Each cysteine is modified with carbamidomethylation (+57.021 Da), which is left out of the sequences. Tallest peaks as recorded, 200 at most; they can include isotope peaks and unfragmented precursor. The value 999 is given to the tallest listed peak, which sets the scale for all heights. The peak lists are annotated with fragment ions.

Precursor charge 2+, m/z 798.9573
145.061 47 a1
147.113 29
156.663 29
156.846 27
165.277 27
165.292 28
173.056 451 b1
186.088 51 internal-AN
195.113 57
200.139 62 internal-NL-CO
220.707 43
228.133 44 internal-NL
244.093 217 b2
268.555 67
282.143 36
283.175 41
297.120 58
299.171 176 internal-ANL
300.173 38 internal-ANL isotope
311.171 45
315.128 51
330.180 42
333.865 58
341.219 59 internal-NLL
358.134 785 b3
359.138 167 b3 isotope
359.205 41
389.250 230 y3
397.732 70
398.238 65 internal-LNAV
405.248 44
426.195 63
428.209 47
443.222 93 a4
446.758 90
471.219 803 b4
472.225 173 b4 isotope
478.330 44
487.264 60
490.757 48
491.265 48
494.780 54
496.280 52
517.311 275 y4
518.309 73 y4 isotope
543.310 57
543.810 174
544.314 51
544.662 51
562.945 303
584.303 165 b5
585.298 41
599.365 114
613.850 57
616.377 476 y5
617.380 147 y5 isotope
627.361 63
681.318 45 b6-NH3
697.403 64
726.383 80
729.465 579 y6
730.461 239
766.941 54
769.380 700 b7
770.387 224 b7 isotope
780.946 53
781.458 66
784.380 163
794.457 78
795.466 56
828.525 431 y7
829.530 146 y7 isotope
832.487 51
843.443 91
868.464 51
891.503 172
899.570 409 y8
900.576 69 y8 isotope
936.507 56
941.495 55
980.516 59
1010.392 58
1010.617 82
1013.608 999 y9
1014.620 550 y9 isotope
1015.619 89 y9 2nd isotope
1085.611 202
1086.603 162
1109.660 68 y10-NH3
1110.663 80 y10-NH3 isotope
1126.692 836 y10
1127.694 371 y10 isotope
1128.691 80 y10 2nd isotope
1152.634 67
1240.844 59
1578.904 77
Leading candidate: [Carbamyl]-EANLLNAVIVQRLT (very high, 99%)
Mods: carbamylation on the N-terminus | Monoisotopic mass: 1595.8995 Da | Intensity explained: 70% | From protein: NSFL1 cofactor p47 (NSFL1C, Q9UNZ2) | Protein positions: 357-370 | Species: Homo sapiens | Residues the ladder does not order: R12-T14

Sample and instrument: This sample is of Homo sapiens origin. MS/MS fragmentation: HCD.